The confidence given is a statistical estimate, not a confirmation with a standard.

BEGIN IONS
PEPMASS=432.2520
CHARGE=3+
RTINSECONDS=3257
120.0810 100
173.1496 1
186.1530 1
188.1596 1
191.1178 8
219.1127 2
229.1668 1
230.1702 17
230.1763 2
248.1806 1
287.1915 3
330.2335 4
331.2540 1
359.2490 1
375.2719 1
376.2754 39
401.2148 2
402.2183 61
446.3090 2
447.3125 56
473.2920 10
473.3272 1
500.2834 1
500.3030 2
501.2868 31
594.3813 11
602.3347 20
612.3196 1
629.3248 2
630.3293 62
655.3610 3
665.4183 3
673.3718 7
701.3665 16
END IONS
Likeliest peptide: (tmt)-GDVEAFAK(tmt)
Conf.: confident
Competing matches: n/a
Modified residues: a TMT 6/10/11-plex tag on the N-terminus and a TMT 6/10/11-plex tag on K8; Chemical formula: C53[13C]8H97N11[15N]2O17; Bonds covered: 7 of 7; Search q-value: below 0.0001; Source protein: Proteasomal ubiquitin receptor ADRM1 (ADRM1, Q16186); Measured neutral mass: 1293.734 Da
Matched peaks:
ion	m/z
immonium F	120.08
b4	630.33
b2	402.22
y2	447.31
y1	376.28
b3	501.29
a4	602.33
tag ion	230.17
b5	701.37
y3	594.38
a3	473.29
internal AF-28	191.12
a5	673.37
y4	665.42
b1	287.19
internal AF	219.11
y1-17	359.25
b4-18	612.32

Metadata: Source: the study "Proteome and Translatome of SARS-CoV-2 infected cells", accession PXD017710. The sample is from Homo sapiens. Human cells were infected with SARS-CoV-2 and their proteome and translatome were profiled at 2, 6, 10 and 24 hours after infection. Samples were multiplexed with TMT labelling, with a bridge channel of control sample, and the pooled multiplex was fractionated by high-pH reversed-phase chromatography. Sample conditions: run type: fraction series; material: cells; fraction: 3. Proteins were proteolysed with trypsin. Peptides were fragmented with HCD and the spectra were recorded on Q Exactive HF.